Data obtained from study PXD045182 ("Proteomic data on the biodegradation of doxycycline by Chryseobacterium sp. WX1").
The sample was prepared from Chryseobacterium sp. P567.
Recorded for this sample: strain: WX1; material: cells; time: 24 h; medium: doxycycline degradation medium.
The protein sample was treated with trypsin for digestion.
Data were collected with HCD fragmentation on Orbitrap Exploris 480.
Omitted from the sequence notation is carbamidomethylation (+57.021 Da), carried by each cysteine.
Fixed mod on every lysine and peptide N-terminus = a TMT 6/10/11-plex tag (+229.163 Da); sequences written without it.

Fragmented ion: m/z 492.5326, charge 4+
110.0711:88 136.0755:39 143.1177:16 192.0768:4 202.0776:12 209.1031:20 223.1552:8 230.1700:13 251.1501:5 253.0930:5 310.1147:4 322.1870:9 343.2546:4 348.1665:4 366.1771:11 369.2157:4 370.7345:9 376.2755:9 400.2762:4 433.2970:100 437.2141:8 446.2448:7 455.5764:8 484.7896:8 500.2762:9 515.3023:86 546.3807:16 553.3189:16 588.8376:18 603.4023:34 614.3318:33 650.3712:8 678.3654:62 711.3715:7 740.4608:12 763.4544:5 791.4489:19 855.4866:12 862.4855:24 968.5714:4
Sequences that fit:
1. IGDYIAHIDHGIGK (almost certain, 99%)
Modifications: only the fixed ones
Molecular formula: C84[13C]8H145N21[15N]2O24
Share of listed intensity explained: 94%
Bonds covered: 13 of 13
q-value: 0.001
Matched peaks: y2 = 433.2970 | imm H = 110.0711 | b3 = 515.3023 | b4 = 678.3654 | imm Y = 136.0755 | y4 = 603.4023 | b9²⁺ = 614.3318 | b6 = 862.4855 | AH internal = 209.1031 | b5 = 791.4489 | y9²⁺ = 588.8376 | y3 = 546.3807 | y8²⁺ = 553.3189 | cleaved tag = 230.1700 | y6 = 855.4866 | y5 = 740.4608 | HID internal = 366.1771 | b7²⁺ = 500.2762 | y5²⁺ = 370.7345 | y1 = 376.2755 | IAH internal = 322.1870 | a4 = 650.3712 | y7²⁺ = 484.7896 | b10³⁺ = 455.5764 | HI-CO internal = 223.1552 | AHID internal = 437.2141 | b11²⁺ = 711.3715 | HI internal = 251.1501 | a5 = 763.4544 | DH internal = 253.0930 | y8³⁺ = 369.2157 | b1 = 343.2546 | y7 = 968.5714 | b2 = 400.2762 | DHG internal = 310.1147